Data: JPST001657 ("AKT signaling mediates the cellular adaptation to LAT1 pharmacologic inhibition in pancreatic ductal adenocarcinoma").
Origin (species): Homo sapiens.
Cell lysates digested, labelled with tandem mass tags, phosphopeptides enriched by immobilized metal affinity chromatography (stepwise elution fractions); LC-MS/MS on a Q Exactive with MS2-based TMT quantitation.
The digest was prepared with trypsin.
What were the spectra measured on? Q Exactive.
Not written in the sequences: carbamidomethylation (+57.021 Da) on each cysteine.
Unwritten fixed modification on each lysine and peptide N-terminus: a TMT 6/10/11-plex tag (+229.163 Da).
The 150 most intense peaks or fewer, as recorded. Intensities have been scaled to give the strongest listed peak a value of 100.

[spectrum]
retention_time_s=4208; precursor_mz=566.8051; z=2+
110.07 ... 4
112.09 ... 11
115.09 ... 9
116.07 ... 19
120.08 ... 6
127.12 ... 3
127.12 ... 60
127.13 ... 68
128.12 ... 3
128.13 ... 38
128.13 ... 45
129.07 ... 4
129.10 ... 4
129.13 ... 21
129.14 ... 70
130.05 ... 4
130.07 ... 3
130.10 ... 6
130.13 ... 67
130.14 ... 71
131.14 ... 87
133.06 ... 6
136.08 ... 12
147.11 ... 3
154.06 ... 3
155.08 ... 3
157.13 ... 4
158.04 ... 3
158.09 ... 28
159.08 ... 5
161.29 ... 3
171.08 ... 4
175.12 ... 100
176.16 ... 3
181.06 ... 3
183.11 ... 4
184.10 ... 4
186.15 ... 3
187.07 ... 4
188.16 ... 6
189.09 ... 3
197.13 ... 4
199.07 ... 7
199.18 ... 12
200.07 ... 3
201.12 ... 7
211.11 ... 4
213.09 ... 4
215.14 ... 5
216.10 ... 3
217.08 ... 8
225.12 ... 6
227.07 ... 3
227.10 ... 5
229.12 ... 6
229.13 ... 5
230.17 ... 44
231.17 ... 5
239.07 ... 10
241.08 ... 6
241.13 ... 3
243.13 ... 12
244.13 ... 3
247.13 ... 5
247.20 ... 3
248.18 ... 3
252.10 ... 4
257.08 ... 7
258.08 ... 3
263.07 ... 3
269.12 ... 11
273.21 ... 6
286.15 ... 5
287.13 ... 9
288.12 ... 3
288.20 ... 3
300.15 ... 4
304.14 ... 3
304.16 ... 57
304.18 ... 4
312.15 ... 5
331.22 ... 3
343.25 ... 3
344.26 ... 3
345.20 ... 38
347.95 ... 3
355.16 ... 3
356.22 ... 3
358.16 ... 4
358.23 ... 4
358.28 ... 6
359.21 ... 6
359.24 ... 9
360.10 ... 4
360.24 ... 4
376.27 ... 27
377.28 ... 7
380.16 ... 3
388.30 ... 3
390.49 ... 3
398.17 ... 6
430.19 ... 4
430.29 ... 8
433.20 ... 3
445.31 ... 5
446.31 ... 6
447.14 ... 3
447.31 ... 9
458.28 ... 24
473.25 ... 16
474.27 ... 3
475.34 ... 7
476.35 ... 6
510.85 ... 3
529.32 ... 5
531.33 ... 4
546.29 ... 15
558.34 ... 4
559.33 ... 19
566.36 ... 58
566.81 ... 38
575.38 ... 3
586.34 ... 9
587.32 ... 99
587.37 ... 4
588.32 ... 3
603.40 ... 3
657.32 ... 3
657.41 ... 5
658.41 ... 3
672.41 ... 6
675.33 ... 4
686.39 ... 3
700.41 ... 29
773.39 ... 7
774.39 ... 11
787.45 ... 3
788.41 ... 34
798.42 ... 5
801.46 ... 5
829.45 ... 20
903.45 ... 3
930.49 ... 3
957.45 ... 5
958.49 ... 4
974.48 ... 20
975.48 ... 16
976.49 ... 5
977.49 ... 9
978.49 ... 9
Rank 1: DLEIEER
Assignment confidence: 99%
Elemental formula: C45[13C]4H82N11[15N]O18; Precursor mass error: -1.6 ppm; Share of listed intensity explained: 64%; Source protein: Ankyrin repeat domain-containing protein 11 (ANKRD11, Q6UB99); Protein's organism: Homo sapiens; Order not fixed by the main ion series: none
Assignments:
| m/z | ion |
|---|---|
| 112.09 | imm. R-NH3 |
| 127.12 | reporter ion |
| 127.12 | reporter ion |
| 127.13 | reporter ion |
| 128.12 | reporter ion |
| 128.13 | reporter ion |
| 128.13 | reporter ion |
| 129.13 | reporter ion |
| 129.14 | reporter ion |
| 130.13 | reporter ion |
| 130.14 | reporter ion |
| 131.14 | reporter ion |
| 158.09 | y_1-NH3 |
| 175.12 | y_1 |
| 215.14 | int. LE-CO |
| 225.12 | int. LE-H2O |
| 230.17 | cleaved tag |
| 231.17 | cleaved tag iso1 |
| 243.13 | int. LE |
| 286.15 | y_2-H2O |
| 287.13 | y_2-NH3 |
| 304.16 | y_2 |
| 345.20 | b_1 |
| 356.22 | int. LEI |
| 430.29 | a_2 |
| 433.20 | y_3 |
| 458.28 | b_2 |
| 546.29 | y_4 |
| 559.33 | a_3 |
| 566.81 | prec²⁺ |
| 587.32 | b_3 |
| 657.32 | y_5-H2O |
| 672.41 | a_4 |
| 675.33 | y_5 |
| 700.41 | b_4 |
| 788.41 | y_6 |
| 801.46 | a_5 |
| 829.45 | b_5 |
| 930.49 | a_6 |
| 958.49 | b_6 |